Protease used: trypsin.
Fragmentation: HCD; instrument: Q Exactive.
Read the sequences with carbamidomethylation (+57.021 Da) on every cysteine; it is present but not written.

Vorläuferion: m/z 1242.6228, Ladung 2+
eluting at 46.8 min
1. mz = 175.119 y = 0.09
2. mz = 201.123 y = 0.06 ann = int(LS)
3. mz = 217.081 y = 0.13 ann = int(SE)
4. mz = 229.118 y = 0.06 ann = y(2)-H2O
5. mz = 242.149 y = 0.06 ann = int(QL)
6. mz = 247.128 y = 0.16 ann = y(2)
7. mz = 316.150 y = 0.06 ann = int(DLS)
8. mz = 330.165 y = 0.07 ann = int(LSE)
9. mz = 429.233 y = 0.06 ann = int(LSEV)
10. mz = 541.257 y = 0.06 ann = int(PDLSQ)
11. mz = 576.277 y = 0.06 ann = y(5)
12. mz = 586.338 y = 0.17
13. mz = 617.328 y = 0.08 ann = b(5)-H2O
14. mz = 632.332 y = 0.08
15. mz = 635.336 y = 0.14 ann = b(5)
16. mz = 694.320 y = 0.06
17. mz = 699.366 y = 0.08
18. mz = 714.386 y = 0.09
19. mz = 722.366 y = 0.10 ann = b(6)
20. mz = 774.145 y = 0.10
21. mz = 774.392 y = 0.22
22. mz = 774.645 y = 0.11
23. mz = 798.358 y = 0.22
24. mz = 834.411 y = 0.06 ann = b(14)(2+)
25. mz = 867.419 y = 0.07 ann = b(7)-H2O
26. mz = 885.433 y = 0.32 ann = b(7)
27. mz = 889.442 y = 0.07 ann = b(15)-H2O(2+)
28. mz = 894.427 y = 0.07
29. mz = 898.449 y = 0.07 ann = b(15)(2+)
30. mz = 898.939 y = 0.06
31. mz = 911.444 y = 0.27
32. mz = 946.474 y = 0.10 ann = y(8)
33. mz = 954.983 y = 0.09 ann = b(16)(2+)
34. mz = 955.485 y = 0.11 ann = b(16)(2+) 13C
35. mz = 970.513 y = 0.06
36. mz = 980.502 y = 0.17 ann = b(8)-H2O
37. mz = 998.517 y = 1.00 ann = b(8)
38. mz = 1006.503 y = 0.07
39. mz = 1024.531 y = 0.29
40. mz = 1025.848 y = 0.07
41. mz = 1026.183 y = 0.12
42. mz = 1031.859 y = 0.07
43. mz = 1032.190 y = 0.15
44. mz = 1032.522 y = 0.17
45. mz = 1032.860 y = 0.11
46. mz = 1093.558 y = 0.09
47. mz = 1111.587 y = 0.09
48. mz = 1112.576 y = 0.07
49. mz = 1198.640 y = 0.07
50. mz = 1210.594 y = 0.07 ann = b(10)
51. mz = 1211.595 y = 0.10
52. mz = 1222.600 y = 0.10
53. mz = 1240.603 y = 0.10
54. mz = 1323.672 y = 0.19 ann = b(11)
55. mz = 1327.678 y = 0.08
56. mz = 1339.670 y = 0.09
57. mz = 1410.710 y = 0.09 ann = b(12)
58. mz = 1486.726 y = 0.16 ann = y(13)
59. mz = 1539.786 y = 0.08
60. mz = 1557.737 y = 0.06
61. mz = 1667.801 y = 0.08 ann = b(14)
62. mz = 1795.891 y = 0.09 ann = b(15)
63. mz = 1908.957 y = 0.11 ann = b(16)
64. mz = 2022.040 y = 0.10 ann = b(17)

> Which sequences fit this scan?
KYETLSYLPDLSQEQLLSEVE, probability 99%

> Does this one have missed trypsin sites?
Missed after K1; count 1.